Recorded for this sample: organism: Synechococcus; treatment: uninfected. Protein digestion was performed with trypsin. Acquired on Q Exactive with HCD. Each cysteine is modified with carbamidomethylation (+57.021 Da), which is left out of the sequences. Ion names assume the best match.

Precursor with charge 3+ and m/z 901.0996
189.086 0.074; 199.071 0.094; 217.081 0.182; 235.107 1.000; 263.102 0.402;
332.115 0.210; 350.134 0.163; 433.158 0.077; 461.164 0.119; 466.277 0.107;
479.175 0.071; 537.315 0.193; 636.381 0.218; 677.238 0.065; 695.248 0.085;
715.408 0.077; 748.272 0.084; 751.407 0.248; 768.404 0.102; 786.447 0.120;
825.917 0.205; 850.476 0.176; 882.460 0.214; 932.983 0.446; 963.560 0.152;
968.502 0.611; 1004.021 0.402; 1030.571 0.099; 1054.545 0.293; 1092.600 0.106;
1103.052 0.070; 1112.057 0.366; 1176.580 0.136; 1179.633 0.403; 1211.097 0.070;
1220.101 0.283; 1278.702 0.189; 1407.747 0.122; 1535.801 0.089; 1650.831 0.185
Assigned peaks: 189.09 is int(SE-CO), 199.07 is int(SE-H2O), 217.08 is int(SE), 235.11 is a2, 263.10 is b2, 350.13 is b3, 433.16 is int(SEDT), 461.16 is b4-H2O, 466.28 is y3, 479.18 is b4, 537.32 is y4, 636.38 is y5, 677.24 is b6-H2O, 695.25 is b6, 748.27 is b7-H2O, 751.41 is y6, 768.40 is y13^2, 825.92 is y14^2, 850.48 is y7, 882.46 is y15^2, 932.98 is y16^2, 963.56 is y8, 968.50 is y17^2, 1004.02 is y18^2, 1054.55 is y19^2, 1092.60 is y9, 1103.05 is y20-H2O^2, 1112.06 is y20^2, 1176.58 is y21^2, 1179.63 is y10, 1211.10 is y22-H2O^2, 1220.10 is y22^2, 1278.70 is y11, 1407.75 is y12, 1535.80 is y13, 1650.83 is y14
Candidate: DFSEDTAATIDQEVSELVDVAYKR [very high]
Mods: none
Formula: C116H181N29O45
Theoretical neutral mass: 2700.2766 Da
Matched intensity: 94%
Bond coverage: 20 of 23